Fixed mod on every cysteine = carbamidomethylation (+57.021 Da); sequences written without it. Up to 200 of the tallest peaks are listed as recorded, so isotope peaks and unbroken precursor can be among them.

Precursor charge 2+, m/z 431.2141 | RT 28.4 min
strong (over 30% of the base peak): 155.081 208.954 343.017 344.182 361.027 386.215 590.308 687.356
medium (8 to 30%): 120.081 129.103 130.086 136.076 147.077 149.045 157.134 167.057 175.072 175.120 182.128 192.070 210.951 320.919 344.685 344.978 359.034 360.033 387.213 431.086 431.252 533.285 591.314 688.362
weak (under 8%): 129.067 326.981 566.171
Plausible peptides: {"SSPGFPNR": "99%"}
Precursor mass error: -0.5 ppm
Explained intensity: 48%
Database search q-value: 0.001
Species: Homo sapiens
Residues the ladder does not order: P6-N7
Assigned peaks: 120.08 is imm. F; 147.08 is a2; 155.08 is int PG; 175.07 is b2; 175.12 is y1; 344.18 is y6++; 344.69 is y6++ 13C; 386.22 is y3; 533.29 is y4; 590.31 is y5; 591.31 is y5 13C; 687.36 is y6; 688.36 is y6 13C

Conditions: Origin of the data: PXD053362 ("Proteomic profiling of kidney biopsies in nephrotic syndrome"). This one is from Homo sapiens. Sample details: material: laser-microdissected kidney biopsy tissue (FFPE); clinical group: idiopathic nephrotic syndrome. The proteins underwent trypsin digestion. Spectra were acquired by HCD fragmentation; the instrument was Orbitrap Exploris 480.